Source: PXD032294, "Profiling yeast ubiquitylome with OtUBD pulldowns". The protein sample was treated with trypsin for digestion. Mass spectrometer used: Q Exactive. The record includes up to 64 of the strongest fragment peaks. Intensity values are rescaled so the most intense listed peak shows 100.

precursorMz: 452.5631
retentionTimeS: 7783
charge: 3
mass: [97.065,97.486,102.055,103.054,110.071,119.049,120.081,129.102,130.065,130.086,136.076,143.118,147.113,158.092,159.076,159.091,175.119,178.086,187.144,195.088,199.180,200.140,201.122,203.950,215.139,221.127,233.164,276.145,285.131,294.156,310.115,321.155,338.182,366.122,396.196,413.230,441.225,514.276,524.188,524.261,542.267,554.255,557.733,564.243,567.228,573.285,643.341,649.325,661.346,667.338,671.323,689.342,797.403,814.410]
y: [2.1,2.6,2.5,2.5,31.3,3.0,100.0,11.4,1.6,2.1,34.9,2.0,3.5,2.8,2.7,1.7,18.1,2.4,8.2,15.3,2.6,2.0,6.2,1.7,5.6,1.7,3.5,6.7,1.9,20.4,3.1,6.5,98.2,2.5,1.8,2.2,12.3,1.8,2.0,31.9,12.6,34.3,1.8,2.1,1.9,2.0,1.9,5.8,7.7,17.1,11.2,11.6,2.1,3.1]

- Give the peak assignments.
  175.12	y1 +R
338.18	y2 +Y
554.26	y4 +TD
667.34	y5 +L
814.41	y6 +F
195.09	b2 +HG
294.16	b3 +V
441.23	b4 +F
542.27	b5 +T
689.34	b6 +F
158.09	y1-NH3
321.16	y2-NH3
649.33	y5-H2O
276.15	b3-H2O
524.26	b5-H2O
671.32	b6-H2O
413.23	a4
514.28	a5
661.35	a6
187.14	int. LT-CO
215.14	int. LT
110.07	imm(H)
120.08	imm(F)
136.08	imm(Y)

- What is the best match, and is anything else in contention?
  HGVFTFLTDYR
Probability: 99%